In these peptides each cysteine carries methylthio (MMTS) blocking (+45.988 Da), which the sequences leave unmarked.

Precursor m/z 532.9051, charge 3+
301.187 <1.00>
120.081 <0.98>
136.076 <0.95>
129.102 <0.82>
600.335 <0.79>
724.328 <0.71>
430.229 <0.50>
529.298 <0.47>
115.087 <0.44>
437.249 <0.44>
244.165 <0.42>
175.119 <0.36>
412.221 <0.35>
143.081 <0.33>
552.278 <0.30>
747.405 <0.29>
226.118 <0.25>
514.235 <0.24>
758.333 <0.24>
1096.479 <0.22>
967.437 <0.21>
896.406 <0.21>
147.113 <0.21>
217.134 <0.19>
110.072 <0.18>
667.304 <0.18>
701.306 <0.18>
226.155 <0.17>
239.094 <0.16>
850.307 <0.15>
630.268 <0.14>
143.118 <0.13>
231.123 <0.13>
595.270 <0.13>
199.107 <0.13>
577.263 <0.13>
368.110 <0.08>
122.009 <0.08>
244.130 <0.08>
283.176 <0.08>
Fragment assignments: 115.087 [a2], 120.081 [Imm-F], 129.102 [y1-H2O], 143.081 [b2], 147.113 [y1], 226.155 [y2-H2O], 244.130 [int. DK], 244.165 [y2], 283.176 [y3-H2O], 301.187 [y3], 368.110 [int. ACF], 412.221 [y4-H2O], 430.229 [y4], 529.298 [y5], 600.335 [y6], 630.268 [b6], 701.306 [b7], 747.405 [y7], 850.307 [b8], 896.406 [y8], 967.437 [y9], 1096.479 [y10]
Top candidate: AADDKEACFAVEGPK (prob. 99%)
Modified residues: only the fixed ones
Chemical formula: C67H105N17O24S2
Matched intensity: 62%
Bonds covered: 11 of 14
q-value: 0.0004
Protein match: Albumin (ALB, P02769)
Location: 583-597
Observed mass: 1595.693 Da
Specificity: one end was not made by the enzyme
Stretches of unproven order: D3-K5

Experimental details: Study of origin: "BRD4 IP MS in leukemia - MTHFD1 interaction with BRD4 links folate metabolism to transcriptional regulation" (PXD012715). This one is from Homo sapiens. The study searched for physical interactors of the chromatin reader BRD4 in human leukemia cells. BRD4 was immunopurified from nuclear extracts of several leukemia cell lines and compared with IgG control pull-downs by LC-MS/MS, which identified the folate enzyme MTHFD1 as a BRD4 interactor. The sample: strain: MV4-11; material: nuclear extract of leukemia cells; treatment: anti-BRD4 pull-down; extract: BRD4 immunopurification, on-bead digest. The protease used was trypsin. MS/MS on Q Exactive, fragmentation by HCD.